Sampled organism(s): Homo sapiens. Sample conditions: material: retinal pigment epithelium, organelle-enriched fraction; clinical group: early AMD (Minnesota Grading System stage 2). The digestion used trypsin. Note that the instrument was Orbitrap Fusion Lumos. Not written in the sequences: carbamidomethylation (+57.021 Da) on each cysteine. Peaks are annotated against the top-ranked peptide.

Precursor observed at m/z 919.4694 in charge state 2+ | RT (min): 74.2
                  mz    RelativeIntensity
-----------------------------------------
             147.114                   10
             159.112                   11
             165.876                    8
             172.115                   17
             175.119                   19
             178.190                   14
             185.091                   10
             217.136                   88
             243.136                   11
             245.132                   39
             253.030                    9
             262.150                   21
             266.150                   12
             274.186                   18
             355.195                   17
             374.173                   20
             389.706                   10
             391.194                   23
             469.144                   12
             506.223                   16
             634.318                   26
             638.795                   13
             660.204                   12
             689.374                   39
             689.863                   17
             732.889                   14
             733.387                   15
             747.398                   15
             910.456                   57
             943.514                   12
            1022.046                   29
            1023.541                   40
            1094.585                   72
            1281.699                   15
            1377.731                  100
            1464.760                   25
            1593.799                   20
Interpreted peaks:
* 175.119 = y1
* 262.150 = y2
* 391.194 = y3
* 506.223 = y4
* 634.318 = y5
* 747.398 = y6
* 910.456 = y7
* 1023.541 = y8
* 1094.585 = y9
* 1377.731 = y12
* 689.374 = y12^2
* 1464.760 = y13
* 732.889 = y13^2
* 1593.799 = y14
* 245.132 = b2
* 374.173 = b3
* 217.136 = a2
* 185.091 = internal SP
* 355.195 = internal PSVA
* 733.387 = y13^2 isotope
Possible peptides:
1. MLESPSVAIYIKDESR - firm, 99%
Formula: C80H132N20O27S
Calculated mass: 1836.9292 Da
Precursor error: -2.7 ppm
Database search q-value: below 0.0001
Protein match: Sickle tail protein homolog (KIAA1217, Q5T5P2)
Protein's organism: Homo sapiens
Precursor neutral mass: 1836.924 Da
Residues whose order the peaks leave open: M1-L2, P5-V7